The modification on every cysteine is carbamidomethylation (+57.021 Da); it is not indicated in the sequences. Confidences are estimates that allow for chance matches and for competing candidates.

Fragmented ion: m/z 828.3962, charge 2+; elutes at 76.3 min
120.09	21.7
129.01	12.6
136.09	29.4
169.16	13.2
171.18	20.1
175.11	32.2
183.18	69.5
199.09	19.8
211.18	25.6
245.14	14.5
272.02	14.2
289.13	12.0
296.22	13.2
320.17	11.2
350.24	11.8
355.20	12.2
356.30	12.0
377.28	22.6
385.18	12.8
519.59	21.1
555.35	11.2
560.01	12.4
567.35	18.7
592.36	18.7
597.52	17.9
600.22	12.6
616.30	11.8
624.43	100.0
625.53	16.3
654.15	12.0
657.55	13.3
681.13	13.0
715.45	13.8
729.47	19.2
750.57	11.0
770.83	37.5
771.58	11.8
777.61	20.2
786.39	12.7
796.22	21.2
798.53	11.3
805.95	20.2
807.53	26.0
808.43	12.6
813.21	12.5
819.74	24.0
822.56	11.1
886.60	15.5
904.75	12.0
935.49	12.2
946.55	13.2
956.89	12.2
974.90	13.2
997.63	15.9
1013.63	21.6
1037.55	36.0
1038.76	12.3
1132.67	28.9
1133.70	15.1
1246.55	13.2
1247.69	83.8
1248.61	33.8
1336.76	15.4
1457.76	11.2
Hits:
#1 VVPIPLDDGCWDGGR [0.99]
Chemical formula: C72H110N20O23S | Calculated mass: 1654.7773 Da | Error: +0.3 ppm | Matched intensity: 41% | Observed mass: 1654.778 Da | Order taken from the database: P5-L6, C10-D12
Peak assignments: 624.43 y11 2+ | 1247.69 y11 | 1037.55 y9 | 1248.61 y11 M+1 | 175.11 y1 | 1132.67 y10-H2O | 807.53 y7 | 819.74 precursor-H2O 2+ | 519.59 y9 2+ | 171.18 a2 | 199.09 b2 | 729.47 y13 2+ | 1133.70 y10-H2O M+1 | 296.22 b3 | 681.13 y12 2+ | 808.43 y7 M+1 | 289.13 y3 | 1457.76 y13 | 750.57 y6

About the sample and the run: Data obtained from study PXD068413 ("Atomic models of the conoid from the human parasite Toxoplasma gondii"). The sample originates from Toxoplasma gondii. The digestion used trypsin. Acquired on Orbitrap Eclipse. Fragments were measured at unit resolution, so match them within 0.5 m/z.